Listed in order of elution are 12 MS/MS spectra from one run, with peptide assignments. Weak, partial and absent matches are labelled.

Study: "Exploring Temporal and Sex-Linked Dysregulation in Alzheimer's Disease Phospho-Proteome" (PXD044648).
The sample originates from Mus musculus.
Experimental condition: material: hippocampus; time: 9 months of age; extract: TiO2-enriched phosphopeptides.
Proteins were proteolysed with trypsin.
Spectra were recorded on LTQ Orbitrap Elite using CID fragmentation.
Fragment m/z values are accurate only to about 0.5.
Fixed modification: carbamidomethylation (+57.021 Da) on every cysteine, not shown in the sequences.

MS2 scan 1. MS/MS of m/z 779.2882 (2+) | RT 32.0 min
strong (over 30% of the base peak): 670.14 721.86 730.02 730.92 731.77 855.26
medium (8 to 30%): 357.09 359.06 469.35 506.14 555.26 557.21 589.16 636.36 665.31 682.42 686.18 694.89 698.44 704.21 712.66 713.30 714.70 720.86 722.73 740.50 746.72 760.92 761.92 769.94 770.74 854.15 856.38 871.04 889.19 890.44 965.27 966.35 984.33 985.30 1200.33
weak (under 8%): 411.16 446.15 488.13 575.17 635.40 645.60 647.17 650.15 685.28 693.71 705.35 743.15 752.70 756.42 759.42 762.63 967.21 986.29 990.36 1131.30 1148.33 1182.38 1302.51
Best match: GDDASEEGQNGSS[+79.9663]PK
Est. probability: 0.90
Next best: GDDASEEGQNGS[+79.9663]SPK (confidence 0.05)
Theoretical neutral mass: 1556.5628 Da
Precursor mass error: -0.6 ppm
Bond coverage: 7 of 14
Precursor neutral mass: 1556.562 Da
Peak identities (best match): b4 = 359.06; y3 = 411.16; b5 = 446.15; y5 = 555.26; b6-18 or y10^2 = 557.21; b6 = 575.17; b7-18 = 686.18; b7 = 704.21; b7 isotope = 705.35; precursor-98^2 = 730.02; b8-18 = 743.15; y8-98 = 756.42; y8 = 854.15; b9-18 = 871.04; b9 = 889.19; y9-18 = 965.27; y9-18 isotope = 966.35; y11-17 = 1182.38

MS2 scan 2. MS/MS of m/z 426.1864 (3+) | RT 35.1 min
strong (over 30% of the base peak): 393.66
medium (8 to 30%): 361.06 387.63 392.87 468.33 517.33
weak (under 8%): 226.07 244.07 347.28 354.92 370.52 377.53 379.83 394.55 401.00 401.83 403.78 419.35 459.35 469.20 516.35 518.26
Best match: RGS[+79.9663]RSS[+79.9663]IEPK
Est. probability: 0.35
Next best: RGS[+79.9663]RS[+79.9663]SIEPK (confidence 0.35); RGSRS[+79.9663]S[+79.9663]IEPK (confidence 0.30)
Precursor neutral mass: 1275.537 Da
Peak identities (best match): y2 = 244.07; b6-17^2 or b6-18^2 = 387.63; precursor-98^3 = 393.66; b8-98^2 or y4-18 = 468.33; b8^2 = 517.33

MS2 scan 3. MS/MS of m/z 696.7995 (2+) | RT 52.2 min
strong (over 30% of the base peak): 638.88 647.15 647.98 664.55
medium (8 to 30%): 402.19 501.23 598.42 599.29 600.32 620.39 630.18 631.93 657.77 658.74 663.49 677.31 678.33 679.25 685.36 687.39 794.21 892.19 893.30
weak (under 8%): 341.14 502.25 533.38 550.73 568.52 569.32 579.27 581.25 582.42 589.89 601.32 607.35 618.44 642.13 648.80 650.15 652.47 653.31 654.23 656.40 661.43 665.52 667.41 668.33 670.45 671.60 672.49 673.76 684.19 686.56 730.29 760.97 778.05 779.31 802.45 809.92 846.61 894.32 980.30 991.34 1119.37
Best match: SSS[+79.9663]AGKES[+79.9663]PKVR
Est. probability: 0.35
Next best: SS[+79.9663]SAGKES[+79.9663]PKVR (confidence 0.35); S[+79.9663]SSAGKES[+79.9663]PKVR (confidence 0.20)
Precursor neutral mass: 1391.584 Da
Peak identities (best match): y3 = 402.19; y5-98 = 568.52; b6-17 = 581.25; b6 = 598.42; precursor-98^2 = 647.98; b9-98 = 893.30; b9 = 991.34; b10 = 1119.37

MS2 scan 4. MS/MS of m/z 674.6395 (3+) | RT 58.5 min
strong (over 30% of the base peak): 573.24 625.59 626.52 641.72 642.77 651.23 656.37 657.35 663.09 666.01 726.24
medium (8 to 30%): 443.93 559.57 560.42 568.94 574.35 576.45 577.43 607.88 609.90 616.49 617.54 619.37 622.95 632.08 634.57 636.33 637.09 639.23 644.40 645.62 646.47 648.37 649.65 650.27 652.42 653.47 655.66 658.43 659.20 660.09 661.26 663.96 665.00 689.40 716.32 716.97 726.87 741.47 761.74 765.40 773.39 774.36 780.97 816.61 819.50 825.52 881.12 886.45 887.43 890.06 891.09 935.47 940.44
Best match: EQTRT[+79.9663]PDEVLEAEAEPK
Est. probability: 0.70
Next best: EQT[+79.9663]RTPDEVLEAEAEPK (confidence 0.25)
Precursor neutral mass: 2020.897 Da
Peak identities (best match): y8^2 = 443.93; b9^2 = 568.94; y5 = 573.24; y5 isotope = 574.35; b10-98^2 = 576.45; b10^2 = 625.59; y6 = 644.40; y7 = 773.39; b14^2 = 825.52; y8 = 886.45; y8 isotope = 887.43

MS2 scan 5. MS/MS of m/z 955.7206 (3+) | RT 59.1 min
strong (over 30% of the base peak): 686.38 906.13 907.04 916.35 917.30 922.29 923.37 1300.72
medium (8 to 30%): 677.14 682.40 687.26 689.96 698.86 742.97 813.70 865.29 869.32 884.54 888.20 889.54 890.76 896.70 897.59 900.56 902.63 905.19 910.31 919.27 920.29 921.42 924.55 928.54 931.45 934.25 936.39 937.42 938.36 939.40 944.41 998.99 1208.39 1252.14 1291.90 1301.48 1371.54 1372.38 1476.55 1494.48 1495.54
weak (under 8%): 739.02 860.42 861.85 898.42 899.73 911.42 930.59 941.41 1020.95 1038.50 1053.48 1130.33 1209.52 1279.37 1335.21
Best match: SRTLS[+79.9663]QS[+79.9663]SESGTLPSGPPGHTM[+15.9949]EVSC
Est. probability: 0.10
Next best: S[+79.9663]RTLS[+79.9663]QSSESGTLPSGPPGHTM[+15.9949]EVSC (confidence 0.10); S[+79.9663]RTLSQS[+79.9663]SESGTLPSGPPGHTM[+15.9949]EVSC (confidence 0.05); SRT[+79.9663]LS[+79.9663]QSSESGTLPSGPPGHTM[+15.9949]EVSC (confidence 0.05)
Precursor neutral mass: 2864.140 Da
Peak identities (best match): y13^2 = 686.38; b13-98^2 = 698.86; y14^2 = 742.97; y17^2 = 865.29; b18-98^2 = 916.35; b17^2 = 917.30; b7 = 920.29; b7 isotope = 921.42; precursor-98^3 = 923.37; y8 = 936.39; b9-98 = 1038.50; b20-18^2 = 1053.48; y10 = 1130.33; b24^2 = 1300.72; b25-18^2 = 1335.21; y13 = 1371.54; y13 isotope = 1372.38; b13-18 = 1476.55; b13 = 1494.48; b13 isotope = 1495.54

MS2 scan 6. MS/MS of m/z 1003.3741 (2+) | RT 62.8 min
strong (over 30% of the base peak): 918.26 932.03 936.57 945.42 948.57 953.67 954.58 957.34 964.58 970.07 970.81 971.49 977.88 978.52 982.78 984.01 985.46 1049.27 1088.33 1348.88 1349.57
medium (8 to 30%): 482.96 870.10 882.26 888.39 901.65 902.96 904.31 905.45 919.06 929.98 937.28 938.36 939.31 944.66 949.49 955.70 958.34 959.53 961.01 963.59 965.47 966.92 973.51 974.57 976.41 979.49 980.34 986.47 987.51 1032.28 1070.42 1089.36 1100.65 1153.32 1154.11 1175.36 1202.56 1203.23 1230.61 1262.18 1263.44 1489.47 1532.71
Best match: DDGDNPETIMSSGNVNS[+79.9663]SS
Est. probability: 0.45
Next best: DDGDNPETIMSS[+79.9663]GNVNSSS (confidence 0.20); DDGDNPETIMSSGNVNSS[+79.9663]S (confidence 0.15)
Precursor neutral mass: 2004.734 Da
Peak identities (best match): y9 = 918.26; y9 isotope = 919.06; precursor-98^2 = 954.58; b9 = 957.34; b9 isotope = 958.34; y10-17 = 1032.28; y10 = 1049.27; b10-18 = 1070.42; b10 = 1088.33; b10 isotope = 1089.36; b11 = 1175.36; y12 = 1263.44; y14 = 1489.47; b15 = 1532.71

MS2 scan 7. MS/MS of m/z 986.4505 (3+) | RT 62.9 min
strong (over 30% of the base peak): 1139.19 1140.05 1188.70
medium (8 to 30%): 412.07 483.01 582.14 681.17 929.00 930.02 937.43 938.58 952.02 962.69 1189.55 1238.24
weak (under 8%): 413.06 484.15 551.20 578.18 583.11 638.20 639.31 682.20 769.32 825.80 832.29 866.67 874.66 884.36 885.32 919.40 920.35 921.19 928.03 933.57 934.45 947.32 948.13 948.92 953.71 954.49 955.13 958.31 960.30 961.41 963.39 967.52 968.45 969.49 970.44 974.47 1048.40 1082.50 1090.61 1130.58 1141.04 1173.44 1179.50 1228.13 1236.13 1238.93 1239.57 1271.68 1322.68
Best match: [-17.0265]-QENGAVVPLQAGDGEEGPAPQPHS[+79.9663]PPSTK
Est. probability: 0.70
Next best: [-17.0265]-QENGAVVPLQAGDGEEGPAPQPHSPPS[+79.9663]TK (confidence 0.15); [-17.0265]-QENGAVVPLQAGDGEEGPAPQPHSPPST[+79.9663]K (confidence 0.05)
Precursor neutral mass: 2956.330 Da
Peak identities (best match): b4 = 412.07; b4 isotope = 413.06; b5 = 483.01; y10^2 = 578.18; b6 = 582.14; b7 = 681.17; b7 isotope = 682.20; y8-98 = 832.29; y18^2 = 934.45; y9-98 = 960.30; y22^2 = 1139.19; y23^2 = 1188.70; y24^2 = 1238.24

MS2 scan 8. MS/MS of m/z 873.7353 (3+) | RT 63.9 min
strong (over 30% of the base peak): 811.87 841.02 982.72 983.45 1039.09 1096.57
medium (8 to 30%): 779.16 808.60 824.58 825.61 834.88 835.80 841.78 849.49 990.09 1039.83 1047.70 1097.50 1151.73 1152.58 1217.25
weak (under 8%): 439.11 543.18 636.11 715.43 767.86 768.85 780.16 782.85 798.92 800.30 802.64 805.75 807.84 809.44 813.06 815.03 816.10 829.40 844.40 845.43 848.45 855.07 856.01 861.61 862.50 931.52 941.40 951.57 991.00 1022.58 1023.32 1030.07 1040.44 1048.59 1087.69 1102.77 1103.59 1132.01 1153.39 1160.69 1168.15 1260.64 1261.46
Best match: VSLQDPSALATSKES[+79.9663]S[+79.9663]KDEEPLK
Est. probability: 0.30
Next best: VSLQDPSALATS[+79.9663]KESS[+79.9663]KDEEPLK (confidence 0.25); VSLQDPSALATS[+79.9663]KES[+79.9663]SKDEEPLK (confidence 0.20)
Precursor neutral mass: 2618.184 Da
Peak identities (best match): b5 = 543.18; y12^2 = 768.85; y21-98^3 = 779.16; y21^3 = 811.87; y22-18^3 = 834.88; precursor-98^3 = 841.02; y14^2 = 855.07; y17-98^2 = 941.40; b10 = 982.72; y18-98^2 = 990.09; y18^2 = 1039.09; y19-98^2 = 1047.70; y19^2 = 1096.57; y20-18^2 = 1151.73; b12-18 = 1152.58; b12-18 isotope = 1153.39; y20^2 = 1160.69; y21-98^2 = 1168.15; y21^2 = 1217.25; y22^2 = 1260.64

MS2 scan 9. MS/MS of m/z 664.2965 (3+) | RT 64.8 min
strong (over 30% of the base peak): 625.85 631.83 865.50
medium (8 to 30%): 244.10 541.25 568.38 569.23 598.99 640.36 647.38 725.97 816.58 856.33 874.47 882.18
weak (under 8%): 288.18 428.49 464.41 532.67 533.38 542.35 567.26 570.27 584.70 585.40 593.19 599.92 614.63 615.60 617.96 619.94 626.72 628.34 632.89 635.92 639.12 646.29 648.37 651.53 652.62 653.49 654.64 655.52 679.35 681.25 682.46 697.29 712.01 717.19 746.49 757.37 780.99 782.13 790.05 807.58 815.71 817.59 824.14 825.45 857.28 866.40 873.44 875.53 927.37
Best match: VEQALSEVAS[+79.9663]SLQS[+79.9663]SAPK
Est. probability: 0.50
Next best: VEQALSEVAS[+79.9663]SLQSS[+79.9663]APK (confidence 0.25); VEQALSEVASS[+79.9663]LQS[+79.9663]SAPK (confidence 0.10); VEQALSEVASS[+79.9663]LQSS[+79.9663]APK (confidence 0.05)
Precursor neutral mass: 1989.868 Da
Peak identities (best match): y2 = 244.10; y9^2 = 532.67; b5 = 541.25; y10^2 = 568.38; y5 = 569.23; y5 isotope = 570.27; b12-98^2 = 598.99; b6 = 628.34; precursor-98^3 = 631.83; y6 = 697.29; y13^2 = 725.97; b7 = 757.37; b8 = 856.33; b8 isotope = 857.28; b16-18^2 = 865.50; b16^2 = 874.47; y16^2 = 882.18; b9 = 927.37

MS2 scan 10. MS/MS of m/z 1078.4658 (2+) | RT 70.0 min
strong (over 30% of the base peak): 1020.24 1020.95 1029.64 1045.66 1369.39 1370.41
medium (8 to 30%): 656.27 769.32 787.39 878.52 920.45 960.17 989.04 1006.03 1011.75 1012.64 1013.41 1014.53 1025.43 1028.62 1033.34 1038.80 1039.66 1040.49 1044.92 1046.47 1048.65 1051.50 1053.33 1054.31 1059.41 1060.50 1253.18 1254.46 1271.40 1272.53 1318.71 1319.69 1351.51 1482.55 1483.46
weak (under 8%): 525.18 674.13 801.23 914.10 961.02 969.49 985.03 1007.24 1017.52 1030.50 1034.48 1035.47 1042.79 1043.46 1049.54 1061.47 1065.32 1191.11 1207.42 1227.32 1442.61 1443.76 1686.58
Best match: ISEASWLPEEHYSSS[+79.9663]PEK
Est. probability: 0.50
Next best: ISEASWLPEEHYS[+79.9663]SSPEK (confidence 0.20); ISEASWLPEEHYSS[+79.9663]SPEK (confidence 0.20)
Precursor neutral mass: 2154.917 Da
Peak identities (best match): b6-18 = 656.27; b6 = 674.13; b7-18 = 769.32; b7 = 787.39; y14^2 = 878.52; y15^2 = 914.10; y16-18^2 = 969.49; y8 = 1014.53; precursor-98^2 = 1029.64; y10-18 = 1254.46; y11-98 = 1271.40; y11-18 = 1351.51; y11 = 1369.39; y11 isotope = 1370.41; b12 = 1442.61; b12 isotope = 1443.76; y12 = 1482.55; y12 isotope = 1483.46

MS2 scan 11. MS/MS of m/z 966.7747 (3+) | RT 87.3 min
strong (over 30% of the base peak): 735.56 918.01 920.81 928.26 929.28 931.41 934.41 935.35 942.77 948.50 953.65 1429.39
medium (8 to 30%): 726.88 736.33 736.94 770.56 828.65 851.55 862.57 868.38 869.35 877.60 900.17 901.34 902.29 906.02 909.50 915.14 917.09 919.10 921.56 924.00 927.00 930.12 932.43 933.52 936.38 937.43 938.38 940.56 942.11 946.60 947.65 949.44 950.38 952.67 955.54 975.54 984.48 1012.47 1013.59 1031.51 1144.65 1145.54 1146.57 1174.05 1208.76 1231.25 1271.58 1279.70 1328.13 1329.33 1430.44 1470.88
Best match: S[+79.9663]PRPSSVDS[+79.9663]QDLPEVNVGDTVAMLPK
Est. probability: 0.30
Next best: S[+79.9663]PRPSS[+79.9663]VDSQDLPEVNVGDTVAMLPK (confidence 0.20); S[+79.9663]PRPS[+79.9663]SVDSQDLPEVNVGDTVAMLPK (confidence 0.15); SPRPSS[+79.9663]VDS[+79.9663]QDLPEVNVGDTVAMLPK (confidence 0.10)
Precursor neutral mass: 2897.302 Da
Peak identities (best match): y14^2 = 735.56; b14^2 or b15-98^2 = 828.65; y9 = 931.41; y9 isotope = 932.43; precursor-98^3 = 934.41; b17-98^2 or b16^2 = 935.35; b17^2 = 984.48; y11 = 1144.65; y11 isotope = 1145.54; b23^2 = 1271.58; b12 = 1429.39; b12 isotope = 1430.44

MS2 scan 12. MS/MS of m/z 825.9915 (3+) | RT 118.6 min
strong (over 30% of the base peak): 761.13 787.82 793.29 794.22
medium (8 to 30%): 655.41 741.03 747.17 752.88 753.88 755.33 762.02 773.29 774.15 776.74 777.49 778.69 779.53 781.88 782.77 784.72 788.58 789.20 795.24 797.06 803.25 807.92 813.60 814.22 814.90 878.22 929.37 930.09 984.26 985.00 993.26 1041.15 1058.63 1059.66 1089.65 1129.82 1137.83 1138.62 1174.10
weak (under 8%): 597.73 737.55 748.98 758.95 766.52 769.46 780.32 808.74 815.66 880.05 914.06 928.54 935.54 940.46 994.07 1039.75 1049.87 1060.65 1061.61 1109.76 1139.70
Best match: MAGTMETSEMVNGAAEQRTS[+79.9663]S[+79.9663]K
Est. probability: 0.30
Next best: MAGTMETSEMVNGAAEQRT[+79.9663]SS[+79.9663]K (confidence 0.15); MAGTMETSEMVNGAAEQRT[+79.9663]S[+79.9663]SK (confidence 0.15); MAGTMETS[+79.9663]EMVNGAAEQRTSS[+79.9663]K (confidence 0.05)
Precursor neutral mass: 2474.953 Da
Peak identities (best match): y10^2 = 597.73; precursor-98^3 = 793.29; y15^2 = 878.22; y16^2 = 928.54; y17^2 = 993.26; y18^2 = 1058.63